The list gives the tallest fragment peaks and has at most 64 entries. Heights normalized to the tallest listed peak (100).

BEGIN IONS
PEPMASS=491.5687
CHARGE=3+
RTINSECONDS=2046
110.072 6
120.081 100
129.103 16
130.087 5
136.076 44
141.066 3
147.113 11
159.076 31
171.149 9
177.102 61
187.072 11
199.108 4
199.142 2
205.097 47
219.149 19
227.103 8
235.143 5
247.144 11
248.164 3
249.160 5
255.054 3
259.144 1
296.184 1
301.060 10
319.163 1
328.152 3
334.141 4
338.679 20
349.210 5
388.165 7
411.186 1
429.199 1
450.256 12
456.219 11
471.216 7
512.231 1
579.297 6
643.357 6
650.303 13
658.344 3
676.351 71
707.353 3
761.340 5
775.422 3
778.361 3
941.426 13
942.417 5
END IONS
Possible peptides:
- DAFVVYQGHHGDK, very strong, 99%
Formula: C66H93N19O20
Precursor mass error: -0.1 ppm
Share of listed intensity explained: 50%
Cleavages seen: 8 of 12
Observed mass: 1471.684 Da
Peak assignments:
m/z 147.113: y1 +K
m/z 319.163: y3 +GD
m/z 456.219: y4 +H
m/z 650.303: y6 +GH
m/z 778.361: y7 +Q
m/z 941.426: y8 +Y
m/z 471.216: y8^2
m/z 187.072: b2 +DA
m/z 334.141: b3 +F
m/z 129.103: y1-H2O
m/z 130.087: y1-NH3
m/z 761.340: y7-NH3
m/z 159.076: a2
m/z 219.149: internal-FV-CO
m/z 247.144: internal-FV
m/z 110.072: imm(H)
m/z 120.081: imm(F)
m/z 136.076: imm(Y)
Another precursor seems to contribute: GFVPETTTK (2+), giving b2 205.097, y3 349.210, y4 450.256, y5 579.297, y6 676.351, y7 775.422

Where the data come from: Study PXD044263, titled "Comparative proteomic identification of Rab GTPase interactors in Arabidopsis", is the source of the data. Material from Arabidopsis thaliana was analysed. Conditions of this sample: strain: Col-0; material: roots; treatment: naphthyl acetic acid; dose: 5 µM; time: 3 days after treatment (17 days growth); medium: 0.3x Murashige and Skoog, 1% sucrose, liquid; extract: anti-GFP co-immunoprecipitation of crosslinked microsomes. Protease for the digest: trypsin. The mass spectrometer was Q Exactive.